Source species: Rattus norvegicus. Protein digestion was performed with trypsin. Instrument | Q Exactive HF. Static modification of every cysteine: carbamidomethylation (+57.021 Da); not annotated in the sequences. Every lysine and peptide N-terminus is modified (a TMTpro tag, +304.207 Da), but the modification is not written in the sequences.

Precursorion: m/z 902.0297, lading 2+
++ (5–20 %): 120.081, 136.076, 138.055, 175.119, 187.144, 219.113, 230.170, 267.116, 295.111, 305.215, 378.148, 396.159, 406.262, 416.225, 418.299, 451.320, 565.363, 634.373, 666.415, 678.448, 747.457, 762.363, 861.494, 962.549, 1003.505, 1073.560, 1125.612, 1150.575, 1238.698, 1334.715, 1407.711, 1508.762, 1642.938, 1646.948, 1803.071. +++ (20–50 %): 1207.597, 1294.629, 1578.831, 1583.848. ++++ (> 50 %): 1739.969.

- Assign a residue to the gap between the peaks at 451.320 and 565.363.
  Peak-to-peak difference 114.043; matches asparagine (N), residue mass 114.043.

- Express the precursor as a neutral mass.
  A neutral mass of 1802.045 Da follows from (m/z − 1.00728) × 2.

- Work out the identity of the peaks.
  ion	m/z
y1	451.32
y2	565.36
y3	678.45
b1	418.30
b3	634.37
b4	747.46
b5	861.49
b6	962.55
b7	1125.61
b8	1238.70
imm(Y)	136.08
cleaved tag	305.22

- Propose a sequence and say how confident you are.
  LTDLNTYLNK
Certainty: very strong

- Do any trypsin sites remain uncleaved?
  No.

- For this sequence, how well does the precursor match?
  The deviation from the calculated m/z of 902.0290 is +0.7 ppm.